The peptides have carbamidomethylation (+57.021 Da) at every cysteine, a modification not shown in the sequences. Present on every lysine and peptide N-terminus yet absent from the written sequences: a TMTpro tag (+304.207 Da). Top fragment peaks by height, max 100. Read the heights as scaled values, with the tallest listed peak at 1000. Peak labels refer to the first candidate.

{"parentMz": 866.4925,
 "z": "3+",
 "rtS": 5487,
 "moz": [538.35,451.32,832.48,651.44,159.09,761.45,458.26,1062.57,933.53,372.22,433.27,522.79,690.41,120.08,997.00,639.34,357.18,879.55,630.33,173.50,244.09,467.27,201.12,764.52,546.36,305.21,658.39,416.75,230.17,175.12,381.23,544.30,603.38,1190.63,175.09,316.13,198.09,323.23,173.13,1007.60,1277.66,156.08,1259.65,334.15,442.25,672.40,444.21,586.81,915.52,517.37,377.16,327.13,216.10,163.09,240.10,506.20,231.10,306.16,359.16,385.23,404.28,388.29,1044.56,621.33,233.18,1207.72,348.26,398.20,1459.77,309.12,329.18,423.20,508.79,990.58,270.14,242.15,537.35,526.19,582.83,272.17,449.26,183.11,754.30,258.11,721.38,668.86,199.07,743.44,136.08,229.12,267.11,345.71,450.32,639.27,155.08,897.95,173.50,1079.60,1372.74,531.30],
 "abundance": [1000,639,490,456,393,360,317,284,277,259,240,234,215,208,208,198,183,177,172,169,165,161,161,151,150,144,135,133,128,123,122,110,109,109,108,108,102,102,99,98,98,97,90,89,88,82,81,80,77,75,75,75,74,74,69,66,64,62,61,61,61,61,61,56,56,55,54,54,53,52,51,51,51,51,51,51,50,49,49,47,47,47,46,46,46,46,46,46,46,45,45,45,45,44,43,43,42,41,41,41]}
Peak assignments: 451.32 = y1, 538.35 = y2, 651.44 = y3, 764.52 = y4, 879.55 = y5, 1007.60 = y6, 1207.72 = y8, 433.27 = b1, 546.36 = b2, 603.38 = b3, 690.41 = b4, 761.45 = b5, 832.48 = b6, 933.53 = b7, 1062.57 = b8, 1190.63 = b9, 1277.66 = b10, 990.58 = y6-NH3, 672.40 = b4-H2O, 743.44 = b5-H2O, 915.52 = b7-H2O, 1044.56 = b8-H2O, 1259.65 = b10-H2O, 1372.74 = b11-H2O, 1459.77 = b12-H2O, 173.13 = internal SL-CO, 183.11 = internal SL-H2O, 198.09 = internal QS-H2O, 201.12 = internal SL, 216.10 = internal QS, 229.12 = internal DL, 231.10 = internal TE, 240.10 = internal EQ-H2O, 242.15 = internal LQ, 244.09 = internal QD, 258.11 = internal EQ, 329.18 = internal QSL, 357.18 = internal LQD, 359.16 = internal TEQ, 444.21 = internal SLQD, 305.21 = cleaved tag
Best candidate: QLGSAATEQSLSLQDLLSK
Confidence: 0.99
Mods: only the fixed ones; Calculated monoisotopic mass: 2596.4569 Da; Precursor mass error: -0.5 ppm; Explained intensity: 55%; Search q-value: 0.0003

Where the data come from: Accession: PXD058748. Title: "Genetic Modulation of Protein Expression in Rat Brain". Organism: Rattus norvegicus. The proteins underwent trypsin digestion. Measured on Orbitrap Fusion (HCD).